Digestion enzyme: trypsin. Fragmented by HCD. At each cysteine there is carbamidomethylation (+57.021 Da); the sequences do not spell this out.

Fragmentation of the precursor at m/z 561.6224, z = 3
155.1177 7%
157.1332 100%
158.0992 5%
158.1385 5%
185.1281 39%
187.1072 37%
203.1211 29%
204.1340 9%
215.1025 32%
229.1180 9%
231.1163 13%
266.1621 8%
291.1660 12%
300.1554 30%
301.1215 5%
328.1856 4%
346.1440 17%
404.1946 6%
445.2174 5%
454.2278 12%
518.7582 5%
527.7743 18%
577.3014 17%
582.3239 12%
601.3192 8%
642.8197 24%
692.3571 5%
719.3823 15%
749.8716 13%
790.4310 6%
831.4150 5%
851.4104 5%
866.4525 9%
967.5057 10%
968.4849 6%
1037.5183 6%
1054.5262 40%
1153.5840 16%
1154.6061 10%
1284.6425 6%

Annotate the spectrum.
- y2 +GK, 204.1340
- y3 +S, 291.1660
- y4 +Y, 454.2278
- y5 +K, 582.3239
- y6 +H, 719.3823
- y7 +F, 866.4525
- y8 +T, 967.5057
- y9 +S, 1054.5262
- y9++, 527.7743
- y10 +V, 1153.5840
- y10++, 577.3014
- y11 +M, 1284.6425
- y11++, 642.8197
- y12++ +V, 692.3571
- y13++ +D, 749.8716
- b2 +AL, 185.1281
- b3 +D, 300.1554
- y2-NH3, 187.1072
- y9-NH3, 1037.5183
- y9-H2O++, 518.7582
- a2, 157.1332
- int. VM-CO, 203.1211
- int. DV, 215.1025
- int. LD, 229.1180
- int. VM, 231.1163
- int. HK, 266.1621
- int. LDV, 328.1856
- int. DVM, 346.1440
- a2 13C, 158.1385

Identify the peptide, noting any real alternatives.
ALDVMVSTFHKYSGK
ID confidence: confident, 99%